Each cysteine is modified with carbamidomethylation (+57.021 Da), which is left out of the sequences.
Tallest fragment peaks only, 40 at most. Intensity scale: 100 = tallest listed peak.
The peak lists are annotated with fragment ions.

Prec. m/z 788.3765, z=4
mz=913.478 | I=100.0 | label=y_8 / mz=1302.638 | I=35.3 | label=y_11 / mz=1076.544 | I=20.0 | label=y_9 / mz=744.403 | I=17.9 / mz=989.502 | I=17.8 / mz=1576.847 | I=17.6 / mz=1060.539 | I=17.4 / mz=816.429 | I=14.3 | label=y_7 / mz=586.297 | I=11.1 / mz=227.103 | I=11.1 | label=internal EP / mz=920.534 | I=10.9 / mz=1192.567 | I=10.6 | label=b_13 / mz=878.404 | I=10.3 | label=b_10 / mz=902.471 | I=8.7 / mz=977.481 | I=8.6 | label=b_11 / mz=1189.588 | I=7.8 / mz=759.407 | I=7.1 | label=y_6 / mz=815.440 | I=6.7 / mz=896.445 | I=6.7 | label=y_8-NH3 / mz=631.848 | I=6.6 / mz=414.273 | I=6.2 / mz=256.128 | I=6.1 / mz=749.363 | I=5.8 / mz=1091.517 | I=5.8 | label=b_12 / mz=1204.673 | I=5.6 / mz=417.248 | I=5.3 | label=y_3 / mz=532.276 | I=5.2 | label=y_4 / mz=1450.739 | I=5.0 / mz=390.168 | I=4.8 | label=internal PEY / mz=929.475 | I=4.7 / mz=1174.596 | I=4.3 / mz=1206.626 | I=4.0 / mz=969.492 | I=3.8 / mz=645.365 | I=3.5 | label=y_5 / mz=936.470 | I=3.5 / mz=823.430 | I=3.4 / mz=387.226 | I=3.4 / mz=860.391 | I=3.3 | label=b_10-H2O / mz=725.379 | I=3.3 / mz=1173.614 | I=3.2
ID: VASGAGASNYVNTIAVEDEPEYPGNLDLER (prob. 0.90)
Calculated mass: 3149.4789 Da | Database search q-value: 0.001 | Neutral mass: 3149.477 Da | Residues the ladder does not order: V1-Y10, I14-E19, P20-E21, L28-R30

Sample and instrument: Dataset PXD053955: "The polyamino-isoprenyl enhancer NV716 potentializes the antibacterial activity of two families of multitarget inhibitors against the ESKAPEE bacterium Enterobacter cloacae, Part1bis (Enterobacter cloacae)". The sample was sourced from Enterobacter cloacae. Experimental condition: strain: ATCC 23355; material: cell lysate; extract: streptavidin enrichment of click-labelled proteins. Proteins were proteolysed with trypsin. MS instrument: Q Exactive Plus. These are deconvoluted peaks, so an ion of higher charge, the precursor included, can appear at its 1+ m/z.